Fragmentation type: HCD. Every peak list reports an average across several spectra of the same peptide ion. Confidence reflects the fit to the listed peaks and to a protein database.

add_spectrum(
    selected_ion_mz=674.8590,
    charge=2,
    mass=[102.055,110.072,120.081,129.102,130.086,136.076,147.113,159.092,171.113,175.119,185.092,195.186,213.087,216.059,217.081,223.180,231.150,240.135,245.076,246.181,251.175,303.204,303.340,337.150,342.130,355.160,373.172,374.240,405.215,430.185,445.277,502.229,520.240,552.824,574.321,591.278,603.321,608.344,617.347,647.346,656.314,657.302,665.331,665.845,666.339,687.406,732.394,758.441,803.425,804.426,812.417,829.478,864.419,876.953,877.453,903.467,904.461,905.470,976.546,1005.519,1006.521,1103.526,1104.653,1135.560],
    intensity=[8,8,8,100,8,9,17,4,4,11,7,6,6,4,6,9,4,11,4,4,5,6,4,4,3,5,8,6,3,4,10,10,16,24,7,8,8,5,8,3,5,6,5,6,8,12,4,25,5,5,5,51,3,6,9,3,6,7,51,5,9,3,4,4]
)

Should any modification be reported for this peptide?
No modifications to list.

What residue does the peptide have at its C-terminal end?
It is lysine (K).

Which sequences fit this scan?
DEKFAALEAAGVK, 99%

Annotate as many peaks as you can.
102.055 = imm. E | 120.081 = imm. F | 129.102 = y1-H2O | 130.086 = y1-NH3 | 147.113 = y1 | 217.081 = a2 | 245.076 = b2 | 246.181 = y2 | 303.204 = y3 | 355.160 = b3-H2O | 373.172 = b3 | 374.240 = y4 | 405.215 = int(EKF) | 445.277 = y5 | 502.229 = b4-H2O | 520.240 = b4 | 552.824 = y11^2+ | 574.321 = y6 | 591.278 = b5 | 608.344 = y12-H2O^2+ | 617.347 = y12^2+ | 687.406 = y7 | 758.441 = y8 | 829.478 = y9 | 976.546 = y10

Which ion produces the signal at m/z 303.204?
m/z 303.204 is y3: the last 3 residues (GVK), charge 1+.

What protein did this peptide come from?
Succinate--CoA ligase [ADP-forming] subunit alpha (sucD, P0AGE9), residues 260 to 272.

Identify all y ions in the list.
y1, y2, y3, y4, y5, y6, y7, y8, y9, y10, y11 and y12.

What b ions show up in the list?
b2, b3, b4 and b5.